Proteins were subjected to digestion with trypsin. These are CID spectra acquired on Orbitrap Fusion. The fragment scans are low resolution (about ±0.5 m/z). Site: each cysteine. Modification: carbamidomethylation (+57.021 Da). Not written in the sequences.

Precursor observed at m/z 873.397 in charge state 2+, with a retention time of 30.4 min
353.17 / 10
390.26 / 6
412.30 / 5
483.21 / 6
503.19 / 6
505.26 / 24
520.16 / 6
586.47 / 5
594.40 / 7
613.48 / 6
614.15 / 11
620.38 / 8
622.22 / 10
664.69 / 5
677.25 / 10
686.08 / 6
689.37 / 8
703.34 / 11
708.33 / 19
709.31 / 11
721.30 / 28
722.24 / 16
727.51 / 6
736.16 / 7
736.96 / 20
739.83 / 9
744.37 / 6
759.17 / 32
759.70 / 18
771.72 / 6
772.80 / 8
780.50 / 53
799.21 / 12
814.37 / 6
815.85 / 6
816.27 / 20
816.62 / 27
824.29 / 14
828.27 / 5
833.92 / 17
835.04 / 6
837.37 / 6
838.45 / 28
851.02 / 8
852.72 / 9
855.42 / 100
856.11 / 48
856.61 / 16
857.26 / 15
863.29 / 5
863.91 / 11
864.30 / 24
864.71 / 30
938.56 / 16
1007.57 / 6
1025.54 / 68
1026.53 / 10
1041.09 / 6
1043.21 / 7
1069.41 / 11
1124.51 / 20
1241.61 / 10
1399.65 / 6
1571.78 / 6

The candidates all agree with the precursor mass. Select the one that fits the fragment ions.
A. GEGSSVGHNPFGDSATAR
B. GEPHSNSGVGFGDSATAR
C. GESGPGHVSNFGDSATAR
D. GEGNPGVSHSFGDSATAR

C: GESGPGHVSNFGDSATAR.

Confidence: confident, 99%
Identified fragments:
y5 505.26
a7 594.40
y6 620.38
b7 622.22
y7 677.25
b8-H2O 703.34
y14^2 708.33
b8 721.30
b8 isotope 722.24
y15^2 736.96
y16^2 780.50
y8 824.29
p-H2O^2 864.71
y9 938.56
y10-H2O 1007.57
y10 1025.54
y10 isotope 1026.53
b11 1069.41
y11 1124.51
b13 1241.61
b15 1399.65
b17 1571.78